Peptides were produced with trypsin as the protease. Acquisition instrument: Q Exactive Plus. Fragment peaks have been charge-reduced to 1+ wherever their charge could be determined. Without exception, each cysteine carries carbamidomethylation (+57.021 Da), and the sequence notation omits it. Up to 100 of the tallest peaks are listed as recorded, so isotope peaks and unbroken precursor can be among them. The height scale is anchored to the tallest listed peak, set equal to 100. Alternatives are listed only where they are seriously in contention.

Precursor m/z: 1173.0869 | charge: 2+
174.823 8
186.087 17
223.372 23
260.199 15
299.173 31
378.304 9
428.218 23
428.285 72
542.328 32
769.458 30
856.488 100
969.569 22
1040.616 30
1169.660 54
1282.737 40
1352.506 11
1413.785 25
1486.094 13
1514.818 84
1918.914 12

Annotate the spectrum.
260.199 -> y2, 428.285 -> y4, 542.328 -> y5, 769.458 -> y8, 856.488 -> y9, 969.569 -> y10, 1040.616 -> y11, 1169.660 -> y12, 1282.737 -> y13, 1413.785 -> y14, 1514.818 -> y15, 186.087 -> b2, 299.173 -> b3, 428.218 -> b4

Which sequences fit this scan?
NALECGWTMLEAISGGINPALK (confidence 99%)

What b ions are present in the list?
b2, b3 and b4.

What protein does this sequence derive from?
Adenylate cyclase (NVIE_011390, A0A060HJB5), residues 114 to 135.

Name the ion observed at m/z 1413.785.
m/z 1413.785 is due to y14, that is, the last 14 residues (MLEAISGGINPALK), charge 1+.

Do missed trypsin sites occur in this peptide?
Zero missed sites.